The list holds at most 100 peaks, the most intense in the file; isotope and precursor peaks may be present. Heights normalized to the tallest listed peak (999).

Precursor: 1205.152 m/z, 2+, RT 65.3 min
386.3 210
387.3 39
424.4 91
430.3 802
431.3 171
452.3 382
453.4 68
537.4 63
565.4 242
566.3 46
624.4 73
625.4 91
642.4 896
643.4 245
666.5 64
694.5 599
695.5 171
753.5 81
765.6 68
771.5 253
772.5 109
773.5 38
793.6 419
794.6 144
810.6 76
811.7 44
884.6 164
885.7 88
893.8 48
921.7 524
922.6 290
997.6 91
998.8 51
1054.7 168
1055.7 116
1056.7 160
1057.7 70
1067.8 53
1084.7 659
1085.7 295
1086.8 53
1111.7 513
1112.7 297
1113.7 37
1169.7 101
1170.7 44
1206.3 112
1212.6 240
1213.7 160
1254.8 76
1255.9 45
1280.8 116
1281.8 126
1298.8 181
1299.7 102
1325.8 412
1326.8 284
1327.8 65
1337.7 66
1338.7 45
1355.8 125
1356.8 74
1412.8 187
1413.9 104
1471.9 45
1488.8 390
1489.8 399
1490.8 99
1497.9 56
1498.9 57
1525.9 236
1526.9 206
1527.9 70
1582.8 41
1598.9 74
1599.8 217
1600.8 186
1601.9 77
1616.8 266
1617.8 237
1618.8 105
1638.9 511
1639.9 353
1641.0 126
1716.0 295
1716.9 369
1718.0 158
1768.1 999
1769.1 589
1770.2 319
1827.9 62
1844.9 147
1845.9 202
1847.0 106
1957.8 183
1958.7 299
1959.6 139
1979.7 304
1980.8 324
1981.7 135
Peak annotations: 430.3 y_4, 642.4 y_6, 771.5 y_7, 884.6 y_8, 997.6 y_9, 1054.7 y_10, 1111.7 y_11, 1212.6 y_12, 1325.8 y_13, 1488.8 y_14, 1616.8 y_15, 1716.0 y_16, 1844.9 y_17, 452.3 b_1, 565.4 b_2, 694.5 b_3, 793.6 b_4, 921.7 b_5, 1084.7 b_6, 1298.8 b_8, 1355.8 b_9, 1412.8 b_10, 1525.9 b_11, 1638.9 b_12, 1768.1 b_13, 624.4 y_6-H2O, 625.4 y_6-NH3, 1471.9 y_14-NH3, 1598.9 y_15-H2O, 1599.8 y_15-NH3, 1827.9 y_17-NH3, 1067.8 b_6-NH3, 1280.8 b_8-H2O, 1281.8 b_8-NH3, 1337.7 b_9-H2O, 424.4 a_1, 537.4 a_2, 666.5 a_3, 765.6 a_4, 1056.7 a_6, 1169.7 a_7, 1497.9 a_11, 431.3 y_4+i, 453.4 b_1+i, 566.3 b_2+i, 643.4 y_6+i, 695.5 b_3+i, 772.5 y_7+i, 794.6 b_4+i, 885.7 y_8+i, 922.6 b_5+i, 998.8 y_9+i, 1055.7 y_10+i, 1085.7 b_6+i, 1112.7 y_11+i, 1213.7 y_12+i, 1299.7 b_8+i, 1326.8 y_13+i, 1356.8 b_9+i, 1413.9 b_10+i, 1489.8 y_14+i, 1526.9 b_11+i, 1600.8 y_15-NH3+i, 1617.8 y_15+i, 1639.9 b_12+i, 1716.9 y_16+i, 1769.1 b_13+i, 1845.9 y_17+i
Peptide: [iTRAQ8plex]-FLEVQYLTGGLIEPDTPGR (99%)
PTMs: an iTRAQ 8-plex tag on the N-terminus
Explained intensity: 82%
Cleavages seen: 14 of 18
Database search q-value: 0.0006
Measured neutral mass: 2408.289 Da

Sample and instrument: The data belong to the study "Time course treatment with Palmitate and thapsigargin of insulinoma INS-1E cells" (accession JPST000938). The sample originates from Rattus rattus. Experimental condition: material: INS-1E insulinoma cells; strain: INS-1E. Protein cleavage by trypsin. Acquired on LTQ Orbitrap Velos with CID. MS2 resolution: low (0.5 m/z tolerance).